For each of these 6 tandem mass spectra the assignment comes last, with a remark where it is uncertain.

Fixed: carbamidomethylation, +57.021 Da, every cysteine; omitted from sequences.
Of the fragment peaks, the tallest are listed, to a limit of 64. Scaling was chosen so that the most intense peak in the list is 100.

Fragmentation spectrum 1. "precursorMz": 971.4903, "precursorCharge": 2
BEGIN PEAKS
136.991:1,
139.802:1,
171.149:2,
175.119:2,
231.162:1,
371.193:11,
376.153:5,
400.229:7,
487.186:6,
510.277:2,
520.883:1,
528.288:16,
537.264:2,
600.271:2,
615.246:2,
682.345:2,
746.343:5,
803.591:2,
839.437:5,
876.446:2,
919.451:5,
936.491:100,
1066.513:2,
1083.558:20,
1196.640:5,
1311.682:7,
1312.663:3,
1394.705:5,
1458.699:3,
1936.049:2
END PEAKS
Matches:
#1 IEQLM(ox)DLFPPVDQPQR (prob. 99%)
Modifications: oxidation on M5
Elemental formula: C86H136N22O27S
Intensity explained: 87%
Source protein: Serine/threonine-protein phosphatase 2A activator (LOC113492865, A0A7E5VDL1)
Precursor neutral mass: 1940.966 Da
Marked peaks: 175.119 is y1, 400.229 is y3, 528.288 is y4, 839.437 is y7, 936.491 is y8, 1083.558 is y9, 1196.640 is y10, 1311.682 is y11, 1458.699 is y12, 371.193 is b3, 746.343 is b6, 510.277 is y4-H2O, 1394.705 is y12-CH4SO, 682.345 is b6-CH4SO, 376.153 is LM(ox)D internal, 537.264 is PPVDQ internal

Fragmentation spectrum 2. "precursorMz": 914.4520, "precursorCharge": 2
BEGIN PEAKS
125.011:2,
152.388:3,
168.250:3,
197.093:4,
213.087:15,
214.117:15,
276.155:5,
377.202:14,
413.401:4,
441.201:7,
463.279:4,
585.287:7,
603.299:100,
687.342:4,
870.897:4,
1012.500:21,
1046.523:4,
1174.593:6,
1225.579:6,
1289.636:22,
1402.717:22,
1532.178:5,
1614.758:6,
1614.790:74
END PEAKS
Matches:
#1 VNPDLDTENKVPETEK (prob. 90%)
Modifications: none
Elemental formula: C77H126N20O31
Intensity explained: 82%
Source protein: non-specific serine/threonine protein kinase (LOC113497658, A0A7E5VXX4)
Precursor neutral mass: 1826.889 Da
Marked peaks: 276.155 is y2, 377.202 is y3, 603.299 is y5, 1174.593 is y10, 1289.636 is y11, 1402.717 is y12, 1614.790 is y14, 214.117 is b2, 585.287 is y5-H2O, 197.093 is b2-NH3, 213.087 is PD internal, 441.201 is PDLD internal

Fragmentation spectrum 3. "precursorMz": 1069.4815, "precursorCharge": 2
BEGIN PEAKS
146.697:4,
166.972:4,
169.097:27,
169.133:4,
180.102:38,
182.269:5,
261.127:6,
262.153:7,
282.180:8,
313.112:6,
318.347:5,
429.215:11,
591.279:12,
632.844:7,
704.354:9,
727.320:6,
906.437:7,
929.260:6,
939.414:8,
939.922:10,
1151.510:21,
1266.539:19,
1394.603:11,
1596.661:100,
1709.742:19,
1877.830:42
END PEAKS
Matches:
#1 LM(ox)PAISDQDMNAMLAEESR (prob. 99%)
Modifications: oxidation on M2
Elemental formula: C86H144N24O33S3
Intensity explained: 79%
Precursor neutral mass: 2136.948 Da
Marked peaks: 262.153 is y2, 591.279 is y5, 704.354 is y6, 906.437 is y8, 1151.510 is y10, 1266.539 is y11, 1394.603 is y12, 1596.661 is y14, 1709.742 is y15, 1877.830 is y17, 939.414 is y17^2, 261.127 is b2, 429.215 is b4, 169.097 is PA internal, 282.180 is PAI internal, 939.922 is y17^2 iso1

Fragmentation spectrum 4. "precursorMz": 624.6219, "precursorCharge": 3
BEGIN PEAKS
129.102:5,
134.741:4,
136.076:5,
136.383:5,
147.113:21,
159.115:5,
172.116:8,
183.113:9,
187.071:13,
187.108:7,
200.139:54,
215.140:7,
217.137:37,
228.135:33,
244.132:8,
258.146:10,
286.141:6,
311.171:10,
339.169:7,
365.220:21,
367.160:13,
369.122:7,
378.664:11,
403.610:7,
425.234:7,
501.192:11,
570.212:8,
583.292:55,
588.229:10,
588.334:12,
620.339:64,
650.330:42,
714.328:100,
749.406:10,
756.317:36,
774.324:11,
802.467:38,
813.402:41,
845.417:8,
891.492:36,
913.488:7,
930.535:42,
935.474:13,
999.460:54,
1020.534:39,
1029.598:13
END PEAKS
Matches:
#1 QNEESVSVGEVMAM(ox)FAK (prob. 98%)
Modifications: oxidation on M14
Elemental formula: C78H126N20O29S2
Intensity explained: 52%
Source protein: S-methyl-5'-thioadenosine phosphorylase (LOC113499273, A0A7E5W4R3)
Precursor neutral mass: 1870.844 Da
Marked peaks: 147.113 is y1, 365.220 is y3, 183.113 is y3^2, 583.292 is y5, 714.328 is y6, 813.402 is y7, 999.460 is y9, 501.192 is b4, 588.229 is b5, 774.324 is b7, 129.102 is y1-H2O, 200.139 is y2-H2O, 650.330 is y6-CH4SO, 749.406 is y7-CH4SO, 570.212 is b5-H2O, 756.317 is b7-H2O, 244.132 is SVG internal, 286.141 is VGE internal

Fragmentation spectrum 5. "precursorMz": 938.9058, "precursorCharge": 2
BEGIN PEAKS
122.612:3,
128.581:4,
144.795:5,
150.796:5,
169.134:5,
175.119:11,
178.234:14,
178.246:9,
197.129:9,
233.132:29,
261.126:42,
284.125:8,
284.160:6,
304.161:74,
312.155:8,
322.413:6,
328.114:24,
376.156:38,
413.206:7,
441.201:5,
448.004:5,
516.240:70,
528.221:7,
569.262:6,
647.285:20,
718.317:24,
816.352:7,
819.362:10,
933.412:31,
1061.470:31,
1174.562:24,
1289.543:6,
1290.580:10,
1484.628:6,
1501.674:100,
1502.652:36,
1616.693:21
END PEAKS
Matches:
#1 M(ox)LDPDDLQNTAMPDER (prob. 99%)
Modifications: oxidation on M1
Elemental formula: C75H121N21O31S2
Intensity explained: 82%
Precursor neutral mass: 1875.797 Da
Marked peaks: 175.119 is y1, 304.161 is y2, 516.240 is y4, 647.285 is y5, 718.317 is y6, 819.362 is y7, 933.412 is y8, 1061.470 is y9, 1174.562 is y10, 1501.674 is y13, 1616.693 is y14, 261.126 is b2, 376.156 is b3, 816.352 is b7, 1484.628 is y13-NH3, 197.129 is b2-CH4SO, 312.155 is b3-CH4SO, 233.132 is a2, 328.114 is DPD internal, 441.201 is LDPD internal, 569.262 is PDDLQ internal

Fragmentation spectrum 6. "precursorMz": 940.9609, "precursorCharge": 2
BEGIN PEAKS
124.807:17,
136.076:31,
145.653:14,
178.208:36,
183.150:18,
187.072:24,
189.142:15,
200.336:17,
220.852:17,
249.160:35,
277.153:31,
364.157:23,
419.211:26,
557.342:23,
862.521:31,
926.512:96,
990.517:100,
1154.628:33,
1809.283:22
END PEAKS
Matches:
#1 LYEAGELDPLTM(ox)LPM(ox)R (prob. 60%)
#2 something else (prob. 40%)
Precursor neutral mass: 1879.907 Da
Marked peaks: 419.211 is y3, 990.517 is y8, 277.153 is b2, 926.512 is y8-CH4SO, 1154.628 is y10-CH4SO, 249.160 is a2, 136.076 is immonium Y

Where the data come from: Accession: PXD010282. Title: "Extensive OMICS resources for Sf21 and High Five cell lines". The study's record names Spodoptera frugiperda and Trichoplusia ni. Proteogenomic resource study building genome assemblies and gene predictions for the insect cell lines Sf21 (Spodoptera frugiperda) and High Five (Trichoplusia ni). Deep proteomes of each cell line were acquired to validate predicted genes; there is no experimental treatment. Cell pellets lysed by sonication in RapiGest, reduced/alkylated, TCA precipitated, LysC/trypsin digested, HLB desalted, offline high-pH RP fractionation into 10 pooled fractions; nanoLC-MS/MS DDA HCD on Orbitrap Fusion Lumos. Cleavage enzyme: trypsin. Charge deconvolution was applied to those fragments whose charge was readable.